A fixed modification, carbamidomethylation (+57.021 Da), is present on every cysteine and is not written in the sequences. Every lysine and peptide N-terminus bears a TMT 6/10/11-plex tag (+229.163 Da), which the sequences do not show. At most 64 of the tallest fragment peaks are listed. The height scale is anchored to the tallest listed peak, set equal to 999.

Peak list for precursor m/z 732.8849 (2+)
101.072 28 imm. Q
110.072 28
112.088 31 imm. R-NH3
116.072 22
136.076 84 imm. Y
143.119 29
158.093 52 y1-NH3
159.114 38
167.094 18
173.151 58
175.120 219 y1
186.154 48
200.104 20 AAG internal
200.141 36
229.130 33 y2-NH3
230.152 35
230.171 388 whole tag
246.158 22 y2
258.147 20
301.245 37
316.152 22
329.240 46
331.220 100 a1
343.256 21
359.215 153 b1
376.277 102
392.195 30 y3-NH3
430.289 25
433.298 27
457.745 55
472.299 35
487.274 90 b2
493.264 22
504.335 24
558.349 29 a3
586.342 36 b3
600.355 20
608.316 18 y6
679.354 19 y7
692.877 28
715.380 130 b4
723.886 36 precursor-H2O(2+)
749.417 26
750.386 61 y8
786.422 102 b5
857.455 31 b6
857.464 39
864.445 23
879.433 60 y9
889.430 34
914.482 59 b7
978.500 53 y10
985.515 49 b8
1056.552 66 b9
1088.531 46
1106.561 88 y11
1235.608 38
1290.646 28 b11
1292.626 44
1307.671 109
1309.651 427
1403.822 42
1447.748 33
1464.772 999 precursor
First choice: EQVEAAGAAYAR
Probability correct: 99%
PTMs: only the fixed ones
Molecular formula: C60[13C]4H102N17[15N]O21
Calculated monoisotopic mass: 1463.7571 Da
Intensity explained: 65%
Bonds covered: 11 of 11
Taxon: Cupriavidus necator
Order taken from the database: none

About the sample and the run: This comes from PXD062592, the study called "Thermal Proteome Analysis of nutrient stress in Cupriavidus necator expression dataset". The biological material was derived from Cupriavidus necator H16. Sample conditions: strain: H16; material: cells. The proteins were cleaved with trypsin. Mass spectrometer used: Q Exactive. The peak lists were processed by MaxQuant, which moves fragments of known charge to their 1+ m/z.